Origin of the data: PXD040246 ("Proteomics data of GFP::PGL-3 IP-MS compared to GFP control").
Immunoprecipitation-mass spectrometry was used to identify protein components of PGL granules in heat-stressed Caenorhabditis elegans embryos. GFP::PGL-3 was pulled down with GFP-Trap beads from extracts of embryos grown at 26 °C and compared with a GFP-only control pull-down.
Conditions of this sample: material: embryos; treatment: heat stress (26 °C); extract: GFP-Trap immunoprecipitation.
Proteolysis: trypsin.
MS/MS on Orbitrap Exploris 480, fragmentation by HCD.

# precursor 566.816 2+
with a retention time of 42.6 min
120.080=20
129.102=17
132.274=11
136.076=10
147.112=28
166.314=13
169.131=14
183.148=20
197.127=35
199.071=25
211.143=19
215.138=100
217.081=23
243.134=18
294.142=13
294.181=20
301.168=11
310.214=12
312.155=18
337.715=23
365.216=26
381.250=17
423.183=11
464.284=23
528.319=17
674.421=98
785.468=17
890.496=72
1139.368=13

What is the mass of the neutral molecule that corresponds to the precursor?
That works out to 1131.617 Da: (m/z − 1.00728) × 2.

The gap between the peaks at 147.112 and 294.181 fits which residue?
Taking the difference yields 147.069, in agreement with phenylalanine (F), residue mass 147.068.

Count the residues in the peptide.
A total of 10 residues.

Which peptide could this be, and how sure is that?
  ELSEPIVAFK | very high, 99%

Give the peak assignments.
147.112: y1+, 294.181: y2+, 365.216: y3+, 464.284: y4+, 674.421: y6+, 337.715: y6++, 890.496: y8+, 243.134: b2+, 129.102: y1-H2O+, 312.155: b3-H2O+, 215.138: a2+, 183.148: int PI-CO, 199.071: int SE-H2O, 211.143: int PI, 217.081: int SE, 310.214: int PIV, 381.250: int PIVA, 528.319: int PIVAF, 120.080: immonium F

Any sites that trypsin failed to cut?
None were missed.

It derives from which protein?
Protein arginine N-methyltransferase 7 (prmt-7, Q9XW42), residues 228 to 237.